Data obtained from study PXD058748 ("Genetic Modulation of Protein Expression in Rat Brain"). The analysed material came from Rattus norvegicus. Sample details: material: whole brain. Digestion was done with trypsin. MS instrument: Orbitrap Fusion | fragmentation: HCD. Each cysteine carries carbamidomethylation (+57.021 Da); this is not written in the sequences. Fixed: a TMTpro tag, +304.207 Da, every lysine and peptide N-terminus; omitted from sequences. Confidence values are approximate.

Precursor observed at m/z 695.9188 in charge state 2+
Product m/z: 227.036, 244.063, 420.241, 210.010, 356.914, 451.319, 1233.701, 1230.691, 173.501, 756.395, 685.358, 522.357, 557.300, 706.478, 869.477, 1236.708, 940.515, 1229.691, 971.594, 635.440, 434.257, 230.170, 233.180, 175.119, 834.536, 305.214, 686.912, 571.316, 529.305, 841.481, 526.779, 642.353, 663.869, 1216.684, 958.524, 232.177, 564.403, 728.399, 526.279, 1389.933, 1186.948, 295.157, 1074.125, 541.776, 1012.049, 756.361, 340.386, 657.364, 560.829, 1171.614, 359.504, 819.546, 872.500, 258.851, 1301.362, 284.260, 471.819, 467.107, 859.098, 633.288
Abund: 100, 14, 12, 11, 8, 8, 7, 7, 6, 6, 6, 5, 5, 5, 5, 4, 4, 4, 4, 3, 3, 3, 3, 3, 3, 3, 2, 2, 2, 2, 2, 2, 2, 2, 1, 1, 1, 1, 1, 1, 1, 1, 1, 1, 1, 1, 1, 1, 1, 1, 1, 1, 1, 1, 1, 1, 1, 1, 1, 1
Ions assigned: y1 (451.319), y2 (522.357), y3 (635.440), y4 (706.478), y5 (834.536), y6 (971.594), b1 (420.241), b2 (557.300), b3 (685.358), b4 (756.395), b5 (869.477), b6 (940.515), a2 (529.305), a3 (657.364), a4 (728.399), a5 (841.481), precursor-H2O++ (686.912), cleaved tag (305.214)
Assignment: DHQALAK
Chance of being right: 0.99
Elemental formula: C49[13C]14H105N13[15N]4O17
Matched intensity: 27%
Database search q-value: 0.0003
Neutral mass: 1389.823 Da